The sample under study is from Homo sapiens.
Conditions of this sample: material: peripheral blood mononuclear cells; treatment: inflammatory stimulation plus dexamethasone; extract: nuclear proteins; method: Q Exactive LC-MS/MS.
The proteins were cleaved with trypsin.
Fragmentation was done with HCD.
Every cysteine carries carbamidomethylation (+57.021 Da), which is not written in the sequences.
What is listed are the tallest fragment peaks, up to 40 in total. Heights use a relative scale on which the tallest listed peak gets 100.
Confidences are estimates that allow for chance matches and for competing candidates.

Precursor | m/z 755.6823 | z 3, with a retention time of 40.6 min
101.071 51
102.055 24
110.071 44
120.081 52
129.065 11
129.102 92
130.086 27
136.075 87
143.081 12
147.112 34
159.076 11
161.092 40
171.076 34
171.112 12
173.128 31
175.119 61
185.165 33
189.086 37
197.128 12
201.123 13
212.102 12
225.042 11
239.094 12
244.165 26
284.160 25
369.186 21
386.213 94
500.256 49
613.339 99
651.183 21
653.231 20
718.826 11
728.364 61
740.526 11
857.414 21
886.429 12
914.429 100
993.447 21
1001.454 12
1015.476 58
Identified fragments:
y1 +R: 175.119
y3 +PN: 386.213
y4 +N: 500.256
y5 +L: 613.339
y6 +D: 728.364
y7 +E: 857.414
y8 +G: 914.429
y9 +T: 1015.476
b2 +TS: 189.086
b9: 993.447
y3-17: 369.186
b2-18: 171.076
b3-18: 284.160
a2: 161.092
internal-TG: 159.076
internal-SL-28: 173.128
internal-SL: 201.123
internal-NP: 212.102
Q immonium: 101.071
E immonium: 102.055
Putative peptide: TSLSM[Oxidation]KDVDQETGEDLNPNR
Confidence: 0.99
Molecular formula: C90H149N27O39S
Theoretical neutral mass: 2264.0227 Da
Mass error: +1.1 ppm
Share of listed intensity explained: 61%
Bonds covered: 10 of 19
Source protein: ATP-dependent RNA helicase DHX8 (DHX8, Q14562)
Protein positions: 331-350
Observed mass: 2264.025 Da